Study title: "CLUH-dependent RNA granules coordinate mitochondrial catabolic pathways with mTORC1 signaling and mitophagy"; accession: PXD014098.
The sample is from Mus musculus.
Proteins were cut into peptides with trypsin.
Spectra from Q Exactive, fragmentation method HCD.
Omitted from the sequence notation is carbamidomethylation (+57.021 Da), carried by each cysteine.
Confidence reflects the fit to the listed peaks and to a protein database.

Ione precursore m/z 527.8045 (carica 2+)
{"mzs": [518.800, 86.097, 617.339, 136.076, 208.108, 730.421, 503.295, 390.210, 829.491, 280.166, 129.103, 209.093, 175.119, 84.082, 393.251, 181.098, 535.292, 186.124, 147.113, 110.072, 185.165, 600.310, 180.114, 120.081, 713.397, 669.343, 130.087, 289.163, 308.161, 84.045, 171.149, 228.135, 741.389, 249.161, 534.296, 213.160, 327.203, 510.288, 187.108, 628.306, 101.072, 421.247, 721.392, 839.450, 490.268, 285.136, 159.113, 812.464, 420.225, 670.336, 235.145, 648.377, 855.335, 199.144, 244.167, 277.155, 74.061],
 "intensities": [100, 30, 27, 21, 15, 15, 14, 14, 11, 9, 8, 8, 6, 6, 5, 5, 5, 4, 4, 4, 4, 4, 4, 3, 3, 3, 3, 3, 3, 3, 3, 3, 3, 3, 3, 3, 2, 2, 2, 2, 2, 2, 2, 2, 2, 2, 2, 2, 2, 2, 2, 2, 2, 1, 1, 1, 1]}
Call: QPVLNITNR
Reliability: 99%
Modifications: none
Calculated mass: 1053.5931 Da
Precursor mass error: +1.3 ppm
Cleavages seen: 7 of 8
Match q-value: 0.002
Species: Mus musculus
Neutral mass: 1053.594 Da
Termini: one end was not made by the enzyme
Interpreted peaks: 74.061 [imm(T)], 84.045 [imm(Q-NH3)], 86.097 [imm(L/I)], 101.072 [a1], 175.119 [y1], 185.165 [int(VL-CO)], 208.108 [b2-H2O], 209.093 [b2-NH3], 213.160 [int(VL)], 228.135 [int(LN)], 289.163 [y2], 308.161 [b3-NH3], 327.203 [int(VLN)], 390.210 [y3], 421.247 [b4-NH3], 503.295 [y4], 518.800 [parent-H2O^2+], 535.292 [b5-NH3], 600.310 [y5-NH3], 617.339 [y5], 648.377 [b6-NH3], 713.397 [y6-NH3], 730.421 [y6], 812.464 [y7-NH3], 829.491 [y7]